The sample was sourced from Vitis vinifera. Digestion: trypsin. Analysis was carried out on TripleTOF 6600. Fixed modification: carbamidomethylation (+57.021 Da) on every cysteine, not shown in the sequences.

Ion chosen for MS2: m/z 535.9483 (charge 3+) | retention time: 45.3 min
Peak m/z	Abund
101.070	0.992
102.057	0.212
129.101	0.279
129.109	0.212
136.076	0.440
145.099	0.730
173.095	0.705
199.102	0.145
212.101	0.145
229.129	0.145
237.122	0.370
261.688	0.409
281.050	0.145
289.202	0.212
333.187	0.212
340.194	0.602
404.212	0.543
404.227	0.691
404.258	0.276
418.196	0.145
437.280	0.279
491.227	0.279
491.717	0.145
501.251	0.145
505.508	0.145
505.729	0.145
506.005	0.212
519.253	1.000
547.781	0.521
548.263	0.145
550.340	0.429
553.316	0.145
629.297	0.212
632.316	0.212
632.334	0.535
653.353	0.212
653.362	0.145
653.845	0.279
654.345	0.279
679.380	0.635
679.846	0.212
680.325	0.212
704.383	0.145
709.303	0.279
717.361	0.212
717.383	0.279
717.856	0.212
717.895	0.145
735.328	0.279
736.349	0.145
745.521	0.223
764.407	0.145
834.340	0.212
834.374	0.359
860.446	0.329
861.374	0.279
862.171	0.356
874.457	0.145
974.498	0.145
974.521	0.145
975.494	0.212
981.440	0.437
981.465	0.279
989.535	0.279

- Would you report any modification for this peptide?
  No, none to report.

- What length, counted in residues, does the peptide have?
  Residues: 15.

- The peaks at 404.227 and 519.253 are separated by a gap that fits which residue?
  The match is aspartate (D): gap 115.026, residue mass 115.027.

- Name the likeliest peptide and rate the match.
    TAQSMVKDILDASAR [99%]

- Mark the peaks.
  * 519.253 = y5
* 101.070 = imm Q
* 145.099 = a2
* 173.095 = b2
* 404.227 = y4
* 632.334 = y6
* 860.446 = y8
* 653.845 = y12^2 iso1
* 654.345 = y12^2 iso2
* 717.383 = y13^2
* 333.187 = y3
* 653.353 = y12^2
* 229.129 = y2-17
* 501.251 = y5-18
* 717.895 = y13^2 iso1
* 974.498 = b9